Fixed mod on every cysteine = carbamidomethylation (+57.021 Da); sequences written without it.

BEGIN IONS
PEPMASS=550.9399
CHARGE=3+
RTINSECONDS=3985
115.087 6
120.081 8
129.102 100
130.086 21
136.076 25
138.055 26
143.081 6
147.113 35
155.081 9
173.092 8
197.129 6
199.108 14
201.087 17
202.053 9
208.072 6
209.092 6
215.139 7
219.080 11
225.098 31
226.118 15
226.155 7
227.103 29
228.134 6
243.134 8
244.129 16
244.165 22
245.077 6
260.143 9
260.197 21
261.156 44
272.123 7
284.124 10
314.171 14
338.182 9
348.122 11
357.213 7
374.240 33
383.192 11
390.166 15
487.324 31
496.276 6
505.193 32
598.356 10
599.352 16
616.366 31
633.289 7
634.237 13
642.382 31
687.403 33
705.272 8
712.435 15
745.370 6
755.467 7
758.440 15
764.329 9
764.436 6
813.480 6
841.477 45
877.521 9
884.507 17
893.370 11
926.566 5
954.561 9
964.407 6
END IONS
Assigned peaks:
mz,ion
147.113,y1
261.156,y2
374.240,y3
487.324,y4
244.165,y4^2
616.366,y5
687.403,y6
758.440,y7
260.143,b2
764.329,b6
893.370,b7
964.407,b8
129.102,y1-18
130.086,y1-17
244.129,y2-17
357.213,y3-17
598.356,y5-18
272.123,int. EAA
314.171,int. AEI
390.166,int. PEY
505.193,int. PEYD
634.237,int. PEYDE
705.272,int. PEYDEA
136.076,imm(Y)
Best match: MKPEYDEAAEILNK [99%]
Mods: none | Monoisotopic mass: 1649.7971 Da | Mass error: +0.5 ppm | Explained intensity: 53% | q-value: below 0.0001 | Protein match: Protein disulfide-isomerase A5 (pdia5, A0A8C4E1I1) | Position in protein: 326-339 | Organism: Dicentrarchus labrax
Probable co-eluting peptide: AM(ox)ELPADVIK, charge 2, m/z 551.80; its peaks: b2 219.080, y2 260.197, b3 348.122, y6 642.382, y7 755.467, y8 884.507

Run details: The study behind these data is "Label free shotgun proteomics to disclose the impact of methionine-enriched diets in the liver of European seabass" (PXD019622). Organism(s): Dicentrarchus labrax. Experimental condition: material: liver; time: 85 days of feeding. Digestion was done with trypsin. For these measurements the instrument was Q Exactive.